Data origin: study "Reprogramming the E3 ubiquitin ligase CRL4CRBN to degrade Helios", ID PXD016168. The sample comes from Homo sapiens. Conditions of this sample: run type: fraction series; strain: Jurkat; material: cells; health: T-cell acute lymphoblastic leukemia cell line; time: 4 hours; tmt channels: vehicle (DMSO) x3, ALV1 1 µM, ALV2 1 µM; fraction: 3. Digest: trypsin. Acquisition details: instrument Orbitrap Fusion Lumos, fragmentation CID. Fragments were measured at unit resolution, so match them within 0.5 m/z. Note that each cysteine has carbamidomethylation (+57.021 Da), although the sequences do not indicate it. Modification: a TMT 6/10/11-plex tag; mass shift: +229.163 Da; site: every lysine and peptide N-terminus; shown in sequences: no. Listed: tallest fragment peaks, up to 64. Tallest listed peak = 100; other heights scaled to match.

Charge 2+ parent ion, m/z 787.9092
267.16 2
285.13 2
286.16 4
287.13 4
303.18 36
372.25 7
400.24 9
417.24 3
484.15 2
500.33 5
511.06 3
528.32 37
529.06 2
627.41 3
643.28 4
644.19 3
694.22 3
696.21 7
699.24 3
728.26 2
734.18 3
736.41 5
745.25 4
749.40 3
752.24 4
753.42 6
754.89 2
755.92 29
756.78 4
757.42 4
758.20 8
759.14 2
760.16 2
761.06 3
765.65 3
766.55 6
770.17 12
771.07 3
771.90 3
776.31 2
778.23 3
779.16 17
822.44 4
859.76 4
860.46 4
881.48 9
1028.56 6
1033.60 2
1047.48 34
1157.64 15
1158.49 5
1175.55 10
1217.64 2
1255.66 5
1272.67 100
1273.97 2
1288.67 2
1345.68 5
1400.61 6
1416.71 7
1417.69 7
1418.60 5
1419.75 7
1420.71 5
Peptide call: GIQPQQFEDQR
Confidence in the match: secure, 99%
Modifications: only the fixed ones; Calculated mass: 1573.8052 Da; Error: -0.8 ppm; Explained intensity: 63%; Precursor neutral mass: 1573.804 Da; Residues the ladder does not order: P4-Q5
Annotation:
267.16 2 ?
285.13 2 y2-H2O
286.16 4 y2-NH3
287.13 4 ?
303.18 36 y2
372.25 7 a2
400.24 9 b2
417.24 3 ?
484.15 2 ?
500.33 5 a3
511.06 3 ?
528.32 37 b3
529.06 2 ?
627.41 3 ?
643.28 4 ?
644.19 3 ?
694.22 3 y5
696.21 7 ?
699.24 3 ?
728.26 2 ?
734.18 3 ?
736.41 5 b5-NH3
745.25 4 ?
749.40 3 ?
752.24 4 ?
753.42 6 b5
754.89 2 ?
755.92 29 ?
756.78 4 ?
757.42 4 ?
758.20 8 ?
759.14 2 ?
760.16 2 ?
761.06 3 ?
765.65 3 ?
766.55 6 ?
770.17 12 ?
771.07 3 ?
771.90 3 ?
776.31 2 ?
778.23 3 ?
779.16 17 parent-H2O++
822.44 4 y6
859.76 4 ?
860.46 4 ?
881.48 9 b6
1028.56 6 b7
1033.60 2 ?
1047.48 34 y8
1157.64 15 b8
1158.49 5 ?
1175.55 10 y9
1217.64 2 ?
1255.66 5 b9-NH3
1272.67 100 b9
1273.97 2 ?
1288.67 2 y10
1345.68 5 ?
1400.61 6 b10
1416.71 7 ?
1417.69 7 ?
1418.60 5 ?
1419.75 7 ?
1420.71 5 ?